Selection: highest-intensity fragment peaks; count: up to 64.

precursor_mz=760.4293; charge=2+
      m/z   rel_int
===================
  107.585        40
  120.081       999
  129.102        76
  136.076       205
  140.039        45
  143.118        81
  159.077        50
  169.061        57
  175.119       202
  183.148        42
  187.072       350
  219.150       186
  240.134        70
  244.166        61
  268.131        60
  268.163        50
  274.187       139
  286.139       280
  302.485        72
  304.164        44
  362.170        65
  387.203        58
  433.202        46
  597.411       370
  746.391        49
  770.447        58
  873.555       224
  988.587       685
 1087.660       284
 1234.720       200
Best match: EGVFVDLYPLVLR 0.99
Modified residues: none | Chemical formula: C73H114N16O19 | Explained intensity: 79% | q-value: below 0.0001 | Measured neutral mass: 1518.844 Da | Residues the ladder does not order: E1-G2, L7-Y8, P9-L12
Fragment matches: 120.08 is immonium F; 136.08 is immonium Y; 159.08 is a2; 169.06 is b2-H2O; 175.12 is y1; 187.07 is b2; 268.13 is b3-H2O; 286.14 is b3; 304.16 is internal-GVF; 362.17 is internal-FVD; 597.41 is y5; 873.56 is y7; 988.59 is y8; 1087.66 is y9; 1234.72 is y10

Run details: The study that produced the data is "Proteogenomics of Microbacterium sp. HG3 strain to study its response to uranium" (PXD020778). The sample was taken from Microbacterium sp. Experimental condition: strain: HG3. The proteins were cleaved with trypsin. Acquisition instrument: Q Exactive HF.